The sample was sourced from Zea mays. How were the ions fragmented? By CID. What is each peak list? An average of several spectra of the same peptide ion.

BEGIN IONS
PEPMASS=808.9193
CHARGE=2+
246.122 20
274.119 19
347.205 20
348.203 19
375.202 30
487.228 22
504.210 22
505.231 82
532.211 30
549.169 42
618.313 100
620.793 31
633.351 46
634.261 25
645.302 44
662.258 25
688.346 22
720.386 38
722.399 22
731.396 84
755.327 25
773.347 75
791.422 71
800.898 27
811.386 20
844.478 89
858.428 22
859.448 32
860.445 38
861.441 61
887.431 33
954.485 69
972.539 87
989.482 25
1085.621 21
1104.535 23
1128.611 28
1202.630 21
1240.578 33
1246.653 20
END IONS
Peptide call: LEEC[+57.0215]LQLLIESNR
Confidence in the match: 99%
Other candidates: none found
Mods: carbamidomethylation on C4; Calculated monoisotopic mass: 1615.8240 Da; Explained intensity: 43%; Backbone bonds with an ion: 6 of 12; Order not shown by the fragments: L1-C4, E10-R13
Marked peaks: 246.122 = C[+57.0215]L-28 internal; 274.119 = C[+57.0215]L internal; 487.228 = y4-18; 504.210 = a4; 505.231 = y4; 532.211 = b4; 618.313 = y5; 731.396 = y6; 755.327 = b6-18; 773.347 = b6; 844.478 = y7; 972.539 = y8; 1085.621 = y9